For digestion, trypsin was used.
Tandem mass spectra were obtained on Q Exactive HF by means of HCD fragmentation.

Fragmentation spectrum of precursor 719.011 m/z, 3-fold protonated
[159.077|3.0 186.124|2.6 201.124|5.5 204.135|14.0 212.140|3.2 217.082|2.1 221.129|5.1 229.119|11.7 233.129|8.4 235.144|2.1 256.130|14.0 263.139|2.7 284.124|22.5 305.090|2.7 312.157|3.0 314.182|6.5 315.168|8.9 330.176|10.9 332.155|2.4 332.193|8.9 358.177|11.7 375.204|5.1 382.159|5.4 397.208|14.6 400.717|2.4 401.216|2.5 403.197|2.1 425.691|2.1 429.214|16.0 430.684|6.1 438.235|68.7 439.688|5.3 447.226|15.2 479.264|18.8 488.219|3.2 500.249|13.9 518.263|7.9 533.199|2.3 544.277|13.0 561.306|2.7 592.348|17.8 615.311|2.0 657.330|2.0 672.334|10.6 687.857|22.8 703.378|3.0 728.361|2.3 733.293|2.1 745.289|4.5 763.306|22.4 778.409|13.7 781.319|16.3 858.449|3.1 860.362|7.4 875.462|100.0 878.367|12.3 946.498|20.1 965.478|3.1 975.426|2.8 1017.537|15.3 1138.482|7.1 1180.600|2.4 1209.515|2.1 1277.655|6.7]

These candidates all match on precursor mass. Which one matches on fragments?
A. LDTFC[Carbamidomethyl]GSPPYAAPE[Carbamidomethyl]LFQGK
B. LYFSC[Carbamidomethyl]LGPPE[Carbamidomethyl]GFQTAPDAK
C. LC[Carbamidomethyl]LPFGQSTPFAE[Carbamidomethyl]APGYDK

Answer: A

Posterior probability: 90%
Identified fragments:
y2 204.14
y3 332.19
y4 479.26
y5 592.35
y6 778.41
y7 875.46
y7++ 438.24
y8 946.50
y9 1017.54
y10 1180.60
y11 1277.66
y12++ 687.86
b2 229.12
b7 781.32
b8 878.37
b9 975.43
b10 1138.48
b11 1209.52
y2-H2O 186.12
y3-H2O 314.18
y3-NH3 315.17
b3-H2O 312.16
b7-H2O 763.31
b8-H2O 860.36
a2 201.12
internal-DT 217.08
internal-PE[Carbamidomethyl]-CO 256.13
internal-PE[Carbamidomethyl] 284.12
internal-C[Carbamidomethyl]GS 305.09
internal-PPY 358.18
internal-PE[Carbamidomethyl]L 397.21
internal-PYAA 403.20
internal-PPYA 429.21
internal-E[Carbamidomethyl]LF 447.23
internal-PPYAA 500.25
internal-PE[Carbamidomethyl]LF 544.28
internal-PE[Carbamidomethyl]LFQ 672.33